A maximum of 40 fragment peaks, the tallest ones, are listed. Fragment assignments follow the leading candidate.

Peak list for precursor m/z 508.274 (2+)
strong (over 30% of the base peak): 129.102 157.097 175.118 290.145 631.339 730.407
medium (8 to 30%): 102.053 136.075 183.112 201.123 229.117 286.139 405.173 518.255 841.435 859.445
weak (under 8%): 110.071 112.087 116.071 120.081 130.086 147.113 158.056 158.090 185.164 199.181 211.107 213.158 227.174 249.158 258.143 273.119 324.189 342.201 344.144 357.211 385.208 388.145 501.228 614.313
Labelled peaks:
y1 +R 175.118
y2 +D 290.145
y3 +D 405.173
y4 +L 518.255
y5 +L 631.339
y6 +V 730.407
y7 +E 859.445
b2 +GV 157.097
b3 +E 286.139
b4 +V 385.208
b8 841.435
y1-NH3 158.090
y2-NH3 273.119
y3-NH3 388.145
y4-NH3 501.228
y5-NH3 614.313
a2 129.102
a3 258.143
a4 357.211
internal-VL-CO 185.164
internal-LL-CO 199.181
internal-VE-CO 201.123
internal-VE-H2O 211.107
internal-VL 213.158
internal-LL 227.174
internal-VE 229.117
internal-EVL-H2O 324.189
internal-EVL 342.201
internal-LDD 344.144
imm(E) 102.053
imm(R-NH3) 112.087
Peptide candidates:
#1 GVEVLLDDR [99%]
Molecular formula: C43H74N12O16
Calculated mass: 1014.5346 Da
Explained intensity: 93%
Bond coverage: 7 of 8
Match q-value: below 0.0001
Protein: Proline--tRNA ligase (proS, A0AA87NRP9)

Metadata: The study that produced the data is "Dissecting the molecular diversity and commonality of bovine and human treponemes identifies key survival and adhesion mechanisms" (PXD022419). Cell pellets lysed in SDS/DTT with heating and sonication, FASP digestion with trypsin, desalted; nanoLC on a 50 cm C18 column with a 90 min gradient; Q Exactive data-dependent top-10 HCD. Enzyme used for proteolysis: trypsin. The peptides were measured on Q Exactive.